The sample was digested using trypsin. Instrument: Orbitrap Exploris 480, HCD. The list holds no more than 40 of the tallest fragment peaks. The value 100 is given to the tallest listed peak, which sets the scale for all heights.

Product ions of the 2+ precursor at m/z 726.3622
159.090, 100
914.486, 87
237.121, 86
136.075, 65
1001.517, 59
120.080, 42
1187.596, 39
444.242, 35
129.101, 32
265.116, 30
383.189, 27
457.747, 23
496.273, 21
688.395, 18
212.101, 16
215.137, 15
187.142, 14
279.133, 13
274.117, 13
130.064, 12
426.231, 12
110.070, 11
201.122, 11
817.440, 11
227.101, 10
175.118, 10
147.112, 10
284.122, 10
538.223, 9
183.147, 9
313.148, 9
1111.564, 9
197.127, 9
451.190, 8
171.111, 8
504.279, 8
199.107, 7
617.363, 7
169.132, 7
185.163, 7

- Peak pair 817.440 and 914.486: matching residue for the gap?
  The separation is 97.046, consistent with proline (P) at residue mass 97.053.

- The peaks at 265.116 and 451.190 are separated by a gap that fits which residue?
  Subtraction gives 186.074, which matches the residue mass of tryptophan (W) (186.079).

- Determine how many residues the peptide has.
  It has 12 residues.

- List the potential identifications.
  TYWSPEAIERVT, probability 99%

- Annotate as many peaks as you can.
  136.075	Imm-Y
159.090	Imm-W
199.107	internal-PE-CO
201.122	y2-H2O
227.101	internal-PE
237.121	a2
265.116	b2
274.117	internal-WS
451.190	b3
457.747	y8^2+
504.279	y4
538.223	b4
617.363	y5
688.395	y6
817.440	y7
914.486	y8
1001.517	y9
1187.596	y10

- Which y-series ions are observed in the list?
  y4, y5, y6, y7, y8, y9 and y10.

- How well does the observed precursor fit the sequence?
  Calculation gives m/z 726.3619, hence an error of +0.4 ppm.

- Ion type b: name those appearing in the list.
  b2, b3 and b4.

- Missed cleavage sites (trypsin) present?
  Yes: after R10 (1 in all).